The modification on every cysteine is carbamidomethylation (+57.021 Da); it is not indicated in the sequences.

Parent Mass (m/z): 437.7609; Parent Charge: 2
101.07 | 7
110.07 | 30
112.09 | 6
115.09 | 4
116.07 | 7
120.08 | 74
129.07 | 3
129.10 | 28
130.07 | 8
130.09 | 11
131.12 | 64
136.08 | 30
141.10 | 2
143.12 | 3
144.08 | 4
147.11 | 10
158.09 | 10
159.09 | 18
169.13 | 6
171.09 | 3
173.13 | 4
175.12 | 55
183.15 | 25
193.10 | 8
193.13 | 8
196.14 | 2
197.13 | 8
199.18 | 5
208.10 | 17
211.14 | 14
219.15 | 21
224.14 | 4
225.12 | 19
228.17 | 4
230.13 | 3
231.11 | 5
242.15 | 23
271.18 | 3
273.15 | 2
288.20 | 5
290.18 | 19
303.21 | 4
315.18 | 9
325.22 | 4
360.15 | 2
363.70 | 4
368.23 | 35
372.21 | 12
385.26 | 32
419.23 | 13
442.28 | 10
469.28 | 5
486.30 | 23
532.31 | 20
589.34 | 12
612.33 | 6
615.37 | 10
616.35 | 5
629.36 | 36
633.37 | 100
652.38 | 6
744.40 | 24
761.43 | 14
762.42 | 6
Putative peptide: LQFTPIR
Chance of being right: 99%
Alternatives: n/a
Modifications: none; Elemental formula: C41H67N11O10; Theoretical neutral mass: 873.5072 Da; Mass error: +0.0 ppm; Explained intensity: 51%; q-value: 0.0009; Organism: Neurospora crassa; Precursor neutral mass: 873.507 Da; Stretches of unproven order: none
Peak assignments:
101.07 | 7 [imm. Q]
110.07 | 30 [?]
112.09 | 6 [imm. R-NH3]
115.09 | 4 [?]
116.07 | 7 [?]
120.08 | 74 [imm. F]
129.07 | 3 [?]
129.10 | 28 [?]
130.07 | 8 [?]
130.09 | 11 [?]
131.12 | 64 [?]
136.08 | 30 [?]
141.10 | 2 [?]
143.12 | 3 [?]
144.08 | 4 [?]
147.11 | 10 [?]
158.09 | 10 [y1-NH3]
159.09 | 18 [?]
169.13 | 6 [?]
171.09 | 3 [?]
173.13 | 4 [?]
175.12 | 55 [y1]
183.15 | 25 [internal PI-CO]
193.10 | 8 [?]
193.13 | 8 [?]
196.14 | 2 [?]
197.13 | 8 [?]
199.18 | 5 [?]
208.10 | 17 [?]
211.14 | 14 [internal PI]
219.15 | 21 [?]
224.14 | 4 [b2-H2O]
225.12 | 19 [b2-NH3]
228.17 | 4 [?]
230.13 | 3 [?]
231.11 | 5 [?]
242.15 | 23 [b2]
271.18 | 3 [y2-NH3]
273.15 | 2 [?]
288.20 | 5 [y2]
290.18 | 19 [?]
303.21 | 4 [?]
315.18 | 9 [?]
325.22 | 4 [?]
360.15 | 2 [?]
363.70 | 4 [?]
368.23 | 35 [y3-NH3]
372.21 | 12 [y6-H2O²⁺]
385.26 | 32 [y3]
419.23 | 13 [?]
442.28 | 10 [?]
469.28 | 5 [y4-NH3]
486.30 | 23 [y4]
532.31 | 20 [?]
589.34 | 12 [?]
612.33 | 6 [?]
615.37 | 10 [y5-H2O]
616.35 | 5 [?]
629.36 | 36 [?]
633.37 | 100 [y5]
652.38 | 6 [?]
744.40 | 24 [y6-NH3]
761.43 | 14 [y6]
762.42 | 6 [?]

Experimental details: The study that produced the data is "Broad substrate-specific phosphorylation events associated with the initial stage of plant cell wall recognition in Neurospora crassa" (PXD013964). Sample species: Neurospora crassa. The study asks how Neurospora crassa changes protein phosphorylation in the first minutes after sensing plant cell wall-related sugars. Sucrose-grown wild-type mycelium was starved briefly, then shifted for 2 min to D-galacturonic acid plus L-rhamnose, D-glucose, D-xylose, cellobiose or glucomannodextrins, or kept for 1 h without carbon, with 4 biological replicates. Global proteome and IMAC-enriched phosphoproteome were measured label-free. Recorded for this sample: strain: FGSC 2489; genotype: wild type; medium: Vogel's salts, pre-grown on 2% sucrose; treatment: glucomannodextrins; dose: 2 mM; time: 2 minute. The enzyme used for digestion was trypsin. Spectrometer: Q Exactive.